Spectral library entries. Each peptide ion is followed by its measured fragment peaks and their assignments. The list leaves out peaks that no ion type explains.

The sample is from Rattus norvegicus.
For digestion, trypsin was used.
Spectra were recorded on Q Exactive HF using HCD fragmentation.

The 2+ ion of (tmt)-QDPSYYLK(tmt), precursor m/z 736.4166
{473.2567, 9999} [b2] {999.5732, 5826} [y6] {230.1705, 5199} [intact tag] {376.2768, 3503} [y1] {358.2289, 2005} [b1]
{489.3611, 1049} [y2] {727.9050, 956} [prec-NH3^2+] {652.4277, 888} [y3] {1114.5906, 851} [y7] {727.4121, 795} [prec-H2O^2+]
{820.4028, 706} [b5] {330.2345, 698} [a1] {1096.5541, 638} [b7] {136.0759, 623} [Y immonium] {983.4689, 608} [b6]
{902.5190, 363} [y5] {815.4875, 331} [y4] {657.3428, 289} [b4]
Match confidence: high

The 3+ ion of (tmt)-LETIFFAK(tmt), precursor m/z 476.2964
{120.0811, 9999} [F immonium] {447.3139, 4707} [y2] {573.3454, 3259} [b3] {686.4297, 2666} [b4] {376.2760, 2563} [y1]
{594.3821, 2351} [y3] {833.4989, 1216} [b5] {472.2983, 970} [b2] {267.1489, 814} [int FF-CO] {741.4498, 743} [y4]
{230.1705, 716} [intact tag] {555.3323, 630} [b3-H2O] {658.4344, 604} [a4] {668.4200, 482} [b4-H2O] {545.3502, 358} [a3]
{343.2547, 324} [b1] {191.1180, 276} [int FA-CO] {805.5012, 226} [a5] {219.1131, 211} [int FA] {295.1453, 164} [int FF]
{315.2621, 127} [a1] {297.6955, 117} [y3^2+]
Match confidence: high

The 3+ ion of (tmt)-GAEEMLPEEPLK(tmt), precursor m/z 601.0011
{376.2760, 9999} [y1] {586.4135, 8053} [y3] {747.3549, 7082} [b5] {616.3203, 5464} [b4] {860.4396, 5188} [b6]
{230.1707, 5180} [intact tag] {489.3610, 3129} [y2] {356.1455, 3042} [int PEE] {715.4517, 1714} [y4] {941.5512, 1547} [y6]
{102.0555, 1452} [E immonium] {293.7114, 1395} [y3^2+] {104.0536, 845} [M immonium] {471.2844, 813} [y6^2+]
Match confidence: high

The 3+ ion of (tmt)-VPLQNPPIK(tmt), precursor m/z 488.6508
{376.2757, 9999} [y1] {230.1703, 3799} [intact tag] {339.2029, 2818} [int PLQ] {586.4133, 2695} [y3] {329.2388, 2028} [b1]
{342.2363, 1904} [y4^2+] {539.3789, 1423} [b3] {683.4686, 1417} [y4] {101.0714, 1401} [Q immonium] {781.4831, 1334} [b5]
{667.4370, 973} [b4] {293.7101, 865} [y3^2+]
Match confidence: high